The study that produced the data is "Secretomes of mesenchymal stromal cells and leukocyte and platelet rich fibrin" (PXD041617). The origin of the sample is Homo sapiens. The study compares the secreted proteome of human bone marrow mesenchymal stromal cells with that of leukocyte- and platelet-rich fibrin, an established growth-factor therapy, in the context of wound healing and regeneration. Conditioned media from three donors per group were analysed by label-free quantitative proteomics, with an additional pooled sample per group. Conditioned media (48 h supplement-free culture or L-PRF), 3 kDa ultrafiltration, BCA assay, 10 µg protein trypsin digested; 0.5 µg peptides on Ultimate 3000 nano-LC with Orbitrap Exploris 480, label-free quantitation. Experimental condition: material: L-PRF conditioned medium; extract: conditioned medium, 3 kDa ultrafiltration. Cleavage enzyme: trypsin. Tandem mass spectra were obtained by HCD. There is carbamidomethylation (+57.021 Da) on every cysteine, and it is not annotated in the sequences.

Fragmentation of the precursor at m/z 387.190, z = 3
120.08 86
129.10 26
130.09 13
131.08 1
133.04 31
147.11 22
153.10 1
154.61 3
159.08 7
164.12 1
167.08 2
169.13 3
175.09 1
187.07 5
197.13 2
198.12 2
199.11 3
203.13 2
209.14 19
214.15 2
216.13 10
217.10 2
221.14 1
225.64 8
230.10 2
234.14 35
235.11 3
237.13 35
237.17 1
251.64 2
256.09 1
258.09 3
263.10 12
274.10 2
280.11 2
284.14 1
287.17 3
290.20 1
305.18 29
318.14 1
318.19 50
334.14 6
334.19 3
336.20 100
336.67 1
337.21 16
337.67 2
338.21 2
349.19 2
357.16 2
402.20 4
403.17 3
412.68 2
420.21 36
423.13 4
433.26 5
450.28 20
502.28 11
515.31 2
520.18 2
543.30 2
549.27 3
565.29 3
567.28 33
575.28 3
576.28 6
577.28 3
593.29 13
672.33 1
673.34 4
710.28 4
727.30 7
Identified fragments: y1 at 147.11; y2 at 234.14; y3 at 305.18; y4 at 420.21; y5 at 567.28; y5++ at 284.14; y6 at 727.30; y7++ at 412.68; b2 at 237.13; b3 at 336.20; b4 at 433.26; b5 at 593.29; y1-H2O at 129.10; y1-NH3 at 130.09; y2-H2O at 216.13; y3-H2O at 287.17; y4-H2O at 402.20; y5-H2O at 549.27; y6-NH3 at 710.28; b3-H2O at 318.19; b5-H2O at 575.28; a2 at 209.14; a5 at 565.29; internal-AS-CO at 131.08; internal-AS at 159.08; internal-VP-CO at 169.13; internal-DA at 187.07; internal-VP at 197.13; internal-PC-CO at 230.10; internal-DAS-H2O at 256.09; internal-PC at 258.09; internal-FD at 263.10; internal-DAS at 274.10; internal-FDA at 334.14; internal-VPC at 357.16; internal-CFD at 423.13; internal-PCFD at 520.18; imm. F at 120.08; imm. C(cam) at 133.04
ID: HVVPCFDASK, almost certain
Modified residues: only the fixed ones
Monoisotopic mass: 1158.5492 Da
Bond coverage: 8 of 9
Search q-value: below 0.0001
Protein: Filamin-A (FLNA, P21333)
Taxon: Homo sapiens
Observed mass: 1158.548 Da
Cleavage: one end was not made by the enzyme
Residues the ladder does not order: H1-V2